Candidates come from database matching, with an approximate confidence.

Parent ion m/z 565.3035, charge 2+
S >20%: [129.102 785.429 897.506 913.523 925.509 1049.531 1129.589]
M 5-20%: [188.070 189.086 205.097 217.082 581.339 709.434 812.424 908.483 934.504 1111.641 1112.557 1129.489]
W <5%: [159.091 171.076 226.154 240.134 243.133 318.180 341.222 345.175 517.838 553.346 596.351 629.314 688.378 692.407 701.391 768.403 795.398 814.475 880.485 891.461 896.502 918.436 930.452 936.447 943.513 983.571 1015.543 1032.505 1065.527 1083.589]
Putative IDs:
#1 SEKPKNQLW (firm)
Mods: none; Elemental formula: C51H80N14O15; Calculated monoisotopic mass: 1128.5928 Da; Precursor error: -0.3 ppm; Intensity explained: 32%; Bond coverage: 5 of 8; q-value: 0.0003; Protein match: Centrosomal protein of 152 kDa (CEP152, O94986); Protein positions: 600-608; Protein's organism: Homo sapiens; Measured neutral mass: 1128.592 Da; Residues whose order the peaks leave open: S1-E2, K5-Q7
Identified fragments: 205.097 [y1 +W] | 318.180 [y2 +L] | 688.378 [y5 +KNQ] | 785.429 [y6 +P] | 913.523 [y7 +K] | 217.082 [b2 +SE] | 345.175 [b3 +K] | 812.424 [b7] | 925.509 [b8 +L] | 768.403 [y6-17] | 896.502 [y7-17] | 795.398 [b7-17] | 908.483 [b8-17] | 189.086 [a2] | 581.339 [internal PKNQL] | 159.091 [immonium W]

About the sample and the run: The sample material stems from Homo sapiens. Sample conditions: strain: C8166; material: T cell line cells; treatment: HIV-1 IIIB infection; extract: HLA class I-bound peptides (W6/32 immunoprecipitation). Peptides analyzed as is, no protease digest. Acquired on Orbitrap Fusion Lumos.